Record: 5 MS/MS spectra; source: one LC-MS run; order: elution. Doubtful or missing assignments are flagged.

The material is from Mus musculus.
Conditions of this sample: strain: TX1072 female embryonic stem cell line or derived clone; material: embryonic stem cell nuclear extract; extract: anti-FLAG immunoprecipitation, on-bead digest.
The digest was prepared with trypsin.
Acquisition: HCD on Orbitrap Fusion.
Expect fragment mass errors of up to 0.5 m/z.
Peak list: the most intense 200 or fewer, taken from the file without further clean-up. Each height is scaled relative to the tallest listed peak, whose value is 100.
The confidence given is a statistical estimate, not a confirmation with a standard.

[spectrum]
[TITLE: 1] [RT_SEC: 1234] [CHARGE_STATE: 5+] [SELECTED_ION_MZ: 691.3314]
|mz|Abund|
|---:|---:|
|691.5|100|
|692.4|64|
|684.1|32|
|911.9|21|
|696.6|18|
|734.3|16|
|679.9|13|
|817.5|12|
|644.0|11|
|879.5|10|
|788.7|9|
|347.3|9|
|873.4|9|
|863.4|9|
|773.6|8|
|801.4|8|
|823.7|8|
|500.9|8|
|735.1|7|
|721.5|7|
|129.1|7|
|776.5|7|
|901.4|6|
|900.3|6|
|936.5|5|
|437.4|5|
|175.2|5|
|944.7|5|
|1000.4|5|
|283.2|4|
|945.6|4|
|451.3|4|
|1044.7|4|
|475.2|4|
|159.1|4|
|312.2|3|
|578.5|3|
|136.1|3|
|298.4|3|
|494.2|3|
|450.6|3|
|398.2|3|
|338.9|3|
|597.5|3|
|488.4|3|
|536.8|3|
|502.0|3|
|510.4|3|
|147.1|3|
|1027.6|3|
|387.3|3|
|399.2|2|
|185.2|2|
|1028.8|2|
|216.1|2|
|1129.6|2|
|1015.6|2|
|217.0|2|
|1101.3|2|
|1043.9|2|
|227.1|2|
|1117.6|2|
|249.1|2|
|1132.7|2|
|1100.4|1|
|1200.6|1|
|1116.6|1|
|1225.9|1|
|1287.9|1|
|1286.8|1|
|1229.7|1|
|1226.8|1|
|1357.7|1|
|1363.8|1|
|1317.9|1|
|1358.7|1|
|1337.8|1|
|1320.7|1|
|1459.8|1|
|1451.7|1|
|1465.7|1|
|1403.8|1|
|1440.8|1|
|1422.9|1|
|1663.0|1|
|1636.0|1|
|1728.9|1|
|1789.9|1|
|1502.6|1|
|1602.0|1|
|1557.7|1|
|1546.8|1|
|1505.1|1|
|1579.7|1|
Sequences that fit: {"KSKS[Phospho]PIPGQSYLGTERPSSVSSVHSEGDYHR": "90%"}
Share of listed intensity explained: 35% | Species: Mus musculus | Residues the ladder does not order: K1-S2, K3-I6, G8-Q9, G13-T14, R16-P17, S18-V23, G27-D28
Explained peaks:
m/z 136.1: immonium Y
m/z 175.2: y1
m/z 216.1: b2
m/z 312.2: y2
m/z 475.2: y3
m/z 494.2: b4-NH3
m/z 500.9: y8 2+
m/z 510.4: b5-H3PO4
m/z 578.5: b11-H3PO4 2+
m/z 644.0: y17 3+
m/z 684.1: b12 2+
m/z 696.6: y19 3+
m/z 721.5: b6
m/z 734.3: y20 3+
m/z 776.5: y6
m/z 788.7: y21 3+
m/z 801.4: b7-NH3
m/z 817.5: y22 3+
m/z 863.4: y7
m/z 879.5: y24 3+
m/z 900.3: y16 2+
m/z 936.5: b26 3+
m/z 1000.4: y8
m/z 1225.9: y22 2+
m/z 1286.8: b24-H2O 2+
m/z 1357.7: y25-H2O 2+
m/z 1546.8: y14

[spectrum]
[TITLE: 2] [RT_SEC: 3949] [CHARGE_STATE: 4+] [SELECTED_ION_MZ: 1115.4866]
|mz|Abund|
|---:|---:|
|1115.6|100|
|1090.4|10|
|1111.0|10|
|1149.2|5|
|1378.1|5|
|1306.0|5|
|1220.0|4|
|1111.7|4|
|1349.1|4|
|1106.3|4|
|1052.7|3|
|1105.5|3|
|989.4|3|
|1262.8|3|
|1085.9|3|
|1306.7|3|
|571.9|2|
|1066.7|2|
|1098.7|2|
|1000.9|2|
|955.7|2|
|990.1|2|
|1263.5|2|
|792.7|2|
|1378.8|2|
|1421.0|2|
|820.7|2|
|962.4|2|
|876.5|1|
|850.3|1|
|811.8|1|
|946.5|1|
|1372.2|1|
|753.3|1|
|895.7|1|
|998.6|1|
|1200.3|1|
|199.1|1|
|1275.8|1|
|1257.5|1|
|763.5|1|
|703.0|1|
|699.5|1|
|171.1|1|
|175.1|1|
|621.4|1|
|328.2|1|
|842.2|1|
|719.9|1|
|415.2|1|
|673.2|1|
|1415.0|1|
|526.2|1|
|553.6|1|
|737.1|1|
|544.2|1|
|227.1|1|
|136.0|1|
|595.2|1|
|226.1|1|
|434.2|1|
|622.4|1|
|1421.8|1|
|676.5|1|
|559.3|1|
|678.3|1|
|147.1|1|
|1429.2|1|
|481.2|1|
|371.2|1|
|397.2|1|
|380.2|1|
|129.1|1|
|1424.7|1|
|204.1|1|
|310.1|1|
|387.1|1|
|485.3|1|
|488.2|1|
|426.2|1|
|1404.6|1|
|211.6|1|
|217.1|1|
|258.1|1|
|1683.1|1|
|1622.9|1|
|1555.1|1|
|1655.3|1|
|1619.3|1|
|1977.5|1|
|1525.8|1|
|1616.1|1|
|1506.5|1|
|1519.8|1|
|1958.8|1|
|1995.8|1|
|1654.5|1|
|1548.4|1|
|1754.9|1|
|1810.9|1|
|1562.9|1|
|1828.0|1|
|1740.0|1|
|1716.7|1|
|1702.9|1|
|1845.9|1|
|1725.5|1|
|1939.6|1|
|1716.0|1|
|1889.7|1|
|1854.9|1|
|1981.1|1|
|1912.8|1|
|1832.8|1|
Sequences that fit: {"TPESEEENVEWETNRDDSDNGDINYDYVHELSLEMKR isolated at M+1": "35%", "TPESEEENVEWETNRDDSDN[Deamidated]GDINYDYVHELSLEMKR": "35%"}
Explained peaks, taking the likeliest candidate:
m/z 136.0: immonium Y
m/z 171.1: a2
m/z 175.1: y1
m/z 199.1: b2
m/z 310.1: b3-H2O
m/z 328.2: b3
m/z 397.2: b4-H2O
m/z 415.2: b4
m/z 434.2: y3
m/z 526.2: b5-H2O
m/z 544.2: b5
m/z 571.9: y9 2+
m/z 621.4: y10 2+
m/z 673.2: b6
m/z 676.5: y5
m/z 703.0: y11 2+
m/z 763.5: y6
m/z 842.2: y13 2+
m/z 876.5: y7
m/z 955.7: y15 2+
m/z 1000.9: y25 3+
m/z 1098.7: y18 2+
m/z 1105.5: y27 3+
m/z 1111.0: precursor-H2O 4+
m/z 1220.0: y30 3+
m/z 1257.5: y21 2+
m/z 1262.8: y31 3+
m/z 1378.1: y34 3+
m/z 1404.6: y11
m/z 1421.0: y35 3+

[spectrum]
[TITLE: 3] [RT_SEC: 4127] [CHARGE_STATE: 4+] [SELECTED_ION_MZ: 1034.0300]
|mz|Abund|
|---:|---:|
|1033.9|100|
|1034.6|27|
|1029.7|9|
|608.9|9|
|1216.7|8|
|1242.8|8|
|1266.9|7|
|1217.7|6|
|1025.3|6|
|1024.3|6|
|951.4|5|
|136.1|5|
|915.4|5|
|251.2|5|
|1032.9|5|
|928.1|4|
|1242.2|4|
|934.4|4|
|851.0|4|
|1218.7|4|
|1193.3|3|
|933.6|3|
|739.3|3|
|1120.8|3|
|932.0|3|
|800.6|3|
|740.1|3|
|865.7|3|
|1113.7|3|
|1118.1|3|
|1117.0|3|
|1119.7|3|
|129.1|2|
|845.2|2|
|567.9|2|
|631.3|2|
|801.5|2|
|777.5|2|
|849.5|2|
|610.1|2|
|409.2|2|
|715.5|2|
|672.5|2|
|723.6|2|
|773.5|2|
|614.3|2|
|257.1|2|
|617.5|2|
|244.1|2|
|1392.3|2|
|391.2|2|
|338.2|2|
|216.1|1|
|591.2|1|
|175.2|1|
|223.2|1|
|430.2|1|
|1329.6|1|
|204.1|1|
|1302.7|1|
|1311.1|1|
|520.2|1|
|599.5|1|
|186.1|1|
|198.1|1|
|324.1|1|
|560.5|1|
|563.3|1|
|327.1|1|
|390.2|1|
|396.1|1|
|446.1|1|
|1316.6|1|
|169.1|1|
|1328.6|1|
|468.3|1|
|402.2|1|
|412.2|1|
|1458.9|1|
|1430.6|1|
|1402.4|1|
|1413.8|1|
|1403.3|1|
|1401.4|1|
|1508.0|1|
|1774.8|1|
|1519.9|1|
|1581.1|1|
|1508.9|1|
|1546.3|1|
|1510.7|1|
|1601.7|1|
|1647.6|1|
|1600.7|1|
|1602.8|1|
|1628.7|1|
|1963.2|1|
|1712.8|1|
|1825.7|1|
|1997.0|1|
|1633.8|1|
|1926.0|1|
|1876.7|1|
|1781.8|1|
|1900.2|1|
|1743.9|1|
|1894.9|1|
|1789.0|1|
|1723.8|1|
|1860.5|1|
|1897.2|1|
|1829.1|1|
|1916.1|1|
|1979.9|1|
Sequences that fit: {"LHSAPGLDLSKPLTAEMEHVLYEPSTVPVSQDSSNVRK isolated at M+1": "65%", "LHSAPGLDLSKPLTAEMEHVLYEPSTVPVSQ[Deamidated]DSSNVRK": "10%", "LHSAPGLDLSKPLTAEMEHVLYEPSTVPVSQDSSN[Deamidated]VRK": "5%"}
Explained peaks, taking the likeliest candidate:
m/z 129.1: y1-H2O
m/z 136.1: immonium Y
m/z 223.2: a2
m/z 251.2: b2
m/z 338.2: b3
m/z 391.2: b4-H2O
m/z 396.1: b8 2+
m/z 402.2: y3
m/z 409.2: b4
m/z 563.3: b6
m/z 608.9: b12 2+ or y11 2+
m/z 773.5: b8-H2O
m/z 865.7: y16 2+
m/z 933.6: y8
m/z 1120.8: b21 2+
m/z 1193.3: b22-H2O 2+
m/z 1216.7: y11 or b12
m/z 1242.2: y34 3+
m/z 1266.9: b23 2+
m/z 1316.6: y23 2+
m/z 1402.4: y25 2+
m/z 1413.8: b14-NH3

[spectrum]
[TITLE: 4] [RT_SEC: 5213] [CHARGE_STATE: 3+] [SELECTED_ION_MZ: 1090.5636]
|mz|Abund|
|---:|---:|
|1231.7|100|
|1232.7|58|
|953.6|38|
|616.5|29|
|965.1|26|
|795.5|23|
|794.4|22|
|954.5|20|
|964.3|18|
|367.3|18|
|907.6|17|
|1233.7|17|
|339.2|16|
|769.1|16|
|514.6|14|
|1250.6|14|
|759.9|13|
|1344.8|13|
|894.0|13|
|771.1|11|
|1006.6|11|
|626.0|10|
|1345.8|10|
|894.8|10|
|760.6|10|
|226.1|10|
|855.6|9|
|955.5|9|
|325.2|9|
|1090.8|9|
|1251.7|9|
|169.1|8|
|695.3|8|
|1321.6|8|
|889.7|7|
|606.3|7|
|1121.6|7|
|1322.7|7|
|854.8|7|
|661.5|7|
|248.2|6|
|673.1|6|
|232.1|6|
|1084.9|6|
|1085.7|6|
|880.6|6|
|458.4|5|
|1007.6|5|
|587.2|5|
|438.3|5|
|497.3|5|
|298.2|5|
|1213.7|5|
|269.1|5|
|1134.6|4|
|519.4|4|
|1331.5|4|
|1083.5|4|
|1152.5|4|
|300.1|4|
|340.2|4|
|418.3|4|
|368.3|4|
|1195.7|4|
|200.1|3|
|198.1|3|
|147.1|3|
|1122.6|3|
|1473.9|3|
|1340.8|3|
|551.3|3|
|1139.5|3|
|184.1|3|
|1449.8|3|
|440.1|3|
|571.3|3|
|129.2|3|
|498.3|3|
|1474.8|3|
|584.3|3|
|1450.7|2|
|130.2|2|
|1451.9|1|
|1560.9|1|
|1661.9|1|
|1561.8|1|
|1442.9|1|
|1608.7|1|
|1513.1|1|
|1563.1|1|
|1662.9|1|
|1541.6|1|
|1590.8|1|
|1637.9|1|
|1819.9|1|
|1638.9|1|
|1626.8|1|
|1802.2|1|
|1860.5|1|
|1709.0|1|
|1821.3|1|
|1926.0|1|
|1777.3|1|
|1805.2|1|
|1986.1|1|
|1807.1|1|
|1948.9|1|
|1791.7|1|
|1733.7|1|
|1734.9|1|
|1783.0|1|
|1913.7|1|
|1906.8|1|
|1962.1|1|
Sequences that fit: {"LGPVPSATTEPAEAQSATSELPQVLSTSTGLTK isolated at M+1": "85%"}
Share of listed intensity explained: 63% | Species: Mus musculus | Residues the ladder does not order: L1-V4, P5-S6, A7-E10, P11-A12, S26-T27, G30-L31
Explained peaks:
m/z 129.2: y1-H2O
m/z 147.1: y1
m/z 248.2: y2
m/z 339.2: a4
m/z 367.3: b4
m/z 368.3: b4 isotope
m/z 418.3: y4
m/z 519.4: y5
m/z 551.3: b6
m/z 606.3: y6
m/z 616.5: y12 2+
m/z 626.0: b13 2+
m/z 673.1: y13 2+
m/z 759.9: b16-H2O 2+
m/z 769.1: b16 2+
m/z 794.4: y8
m/z 795.5: b17-H2O 2+
m/z 907.6: y9
m/z 953.6: b10
m/z 954.5: b10 isotope
m/z 1006.6: y10
m/z 1007.6: y10 isotope
m/z 1121.6: b12
m/z 1122.6: b12 isotope
m/z 1134.6: y11
m/z 1213.7: y12-H2O
m/z 1231.7: y12
m/z 1232.7: y12 isotope
m/z 1250.6: b13
m/z 1251.7: b13 isotope
m/z 1321.6: b14
m/z 1322.7: b14 isotope
m/z 1344.8: y13
m/z 1345.8: y13 isotope
m/z 1449.8: b15
m/z 1450.7: b15 isotope
m/z 1473.9: y14
m/z 1474.8: y14 isotope
m/z 1560.9: y15
m/z 1561.8: y15 isotope
m/z 1661.9: y16
m/z 1662.9: y16 isotope

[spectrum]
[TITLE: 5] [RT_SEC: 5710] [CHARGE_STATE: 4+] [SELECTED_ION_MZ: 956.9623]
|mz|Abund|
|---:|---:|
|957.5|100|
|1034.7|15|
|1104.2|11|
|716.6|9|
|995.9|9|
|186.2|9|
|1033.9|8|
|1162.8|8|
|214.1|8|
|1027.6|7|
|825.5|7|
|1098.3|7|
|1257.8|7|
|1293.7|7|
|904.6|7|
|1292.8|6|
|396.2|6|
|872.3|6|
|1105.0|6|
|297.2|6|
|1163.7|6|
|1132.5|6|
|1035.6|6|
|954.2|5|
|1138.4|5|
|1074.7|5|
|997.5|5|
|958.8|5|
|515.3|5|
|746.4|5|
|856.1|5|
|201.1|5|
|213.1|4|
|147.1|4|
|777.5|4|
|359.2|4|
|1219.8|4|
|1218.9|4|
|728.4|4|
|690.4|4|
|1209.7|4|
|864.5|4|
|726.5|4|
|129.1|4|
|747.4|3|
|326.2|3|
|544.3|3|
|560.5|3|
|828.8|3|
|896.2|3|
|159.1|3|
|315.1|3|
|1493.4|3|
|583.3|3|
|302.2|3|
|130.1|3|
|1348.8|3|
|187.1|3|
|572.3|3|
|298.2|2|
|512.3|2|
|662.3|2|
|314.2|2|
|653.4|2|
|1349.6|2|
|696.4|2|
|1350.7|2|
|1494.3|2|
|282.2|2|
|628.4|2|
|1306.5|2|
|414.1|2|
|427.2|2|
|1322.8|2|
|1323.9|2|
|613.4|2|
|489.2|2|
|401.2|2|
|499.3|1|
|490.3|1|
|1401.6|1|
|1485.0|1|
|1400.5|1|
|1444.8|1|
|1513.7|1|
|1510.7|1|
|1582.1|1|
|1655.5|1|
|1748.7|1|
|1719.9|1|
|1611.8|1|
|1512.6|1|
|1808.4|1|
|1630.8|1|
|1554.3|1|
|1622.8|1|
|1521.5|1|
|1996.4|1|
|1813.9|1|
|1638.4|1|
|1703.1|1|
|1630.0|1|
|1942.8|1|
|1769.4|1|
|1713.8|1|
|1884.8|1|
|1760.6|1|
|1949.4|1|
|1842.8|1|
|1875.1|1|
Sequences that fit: {"NVTVTPDLPSCIFLEQPELFEESHTPHTDLQMR isolated at M+1": "65%", "NVTVTPDLPSCIFLEQ[Deamidated]PELFEESHTPHTDLQMR": "15%"}
Explained peaks, taking the likeliest candidate:
m/z 186.2: a2
m/z 214.1: b2
m/z 297.2: b3-H2O
m/z 315.1: b3
m/z 396.2: b4-H2O
m/z 414.1: b4
m/z 499.3: y8 2+
m/z 515.3: b5
m/z 662.3: y5
m/z 864.5: y14 2+
m/z 995.9: y25 3+
m/z 997.5: y8
m/z 1033.9: y17 2+
m/z 1098.3: y18 2+
m/z 1104.2: y28 3+
m/z 1162.8: y19 2+
m/z 1292.8: y21 2+
m/z 1322.8: y11
m/z 1323.9: y11 isotope
m/z 1400.5: y23 2+